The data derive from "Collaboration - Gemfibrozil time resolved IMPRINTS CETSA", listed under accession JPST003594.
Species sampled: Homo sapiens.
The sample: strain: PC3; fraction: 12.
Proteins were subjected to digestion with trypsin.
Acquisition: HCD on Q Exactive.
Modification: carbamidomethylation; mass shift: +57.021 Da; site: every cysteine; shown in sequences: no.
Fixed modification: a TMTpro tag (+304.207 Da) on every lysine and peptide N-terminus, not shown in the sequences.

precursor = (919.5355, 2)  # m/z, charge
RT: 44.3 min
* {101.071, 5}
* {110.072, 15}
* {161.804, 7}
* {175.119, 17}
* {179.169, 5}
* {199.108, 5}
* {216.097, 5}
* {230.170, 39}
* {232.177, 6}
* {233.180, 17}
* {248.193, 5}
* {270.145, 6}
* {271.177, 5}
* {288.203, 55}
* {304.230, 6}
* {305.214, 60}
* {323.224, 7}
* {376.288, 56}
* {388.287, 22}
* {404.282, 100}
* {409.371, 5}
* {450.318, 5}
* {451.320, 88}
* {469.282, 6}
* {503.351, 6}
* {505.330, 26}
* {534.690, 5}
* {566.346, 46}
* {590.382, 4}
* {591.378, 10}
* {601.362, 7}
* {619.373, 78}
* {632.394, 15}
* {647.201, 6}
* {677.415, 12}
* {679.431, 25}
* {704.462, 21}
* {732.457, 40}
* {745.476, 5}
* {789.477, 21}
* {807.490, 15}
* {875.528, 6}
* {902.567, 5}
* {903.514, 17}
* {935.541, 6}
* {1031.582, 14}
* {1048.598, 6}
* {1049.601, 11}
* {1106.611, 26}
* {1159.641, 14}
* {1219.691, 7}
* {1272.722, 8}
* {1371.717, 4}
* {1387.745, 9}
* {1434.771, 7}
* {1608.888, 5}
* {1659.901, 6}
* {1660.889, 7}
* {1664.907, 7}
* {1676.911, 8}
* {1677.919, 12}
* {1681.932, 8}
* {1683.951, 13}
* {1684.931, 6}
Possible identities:
1. VTNIGNQQIDK (near certain, 99%)
Formula: C67[13C]14H138N18[15N]4O25 | Precursor mass error: +0.5 ppm | Share of listed intensity explained: 65% | Backbone bonds with an ion: 10 of 10 | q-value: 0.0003 | Protein's organism: Homo sapiens | Observed mass: 1837.056 Da | Order taken from the database: none
Peak identities: 101.071 is immonium Q, 216.097 is internal TN, 305.214 is tag ion, 376.288 is a1, 404.282 is b1, 451.320 is y1, 505.330 is b2, 566.346 is y2, 591.378 is a3, 601.362 is b3-H2O, 619.373 is b3, 679.431 is y3, 704.462 is a4, 732.457 is b4, 789.477 is b5, 807.490 is y4, 875.528 is a6, 903.514 is b6, 935.541 is y5, 1031.582 is b7, 1106.611 is y7, 1159.641 is b8, 1219.691 is y8, 1272.722 is b9, 1387.745 is b10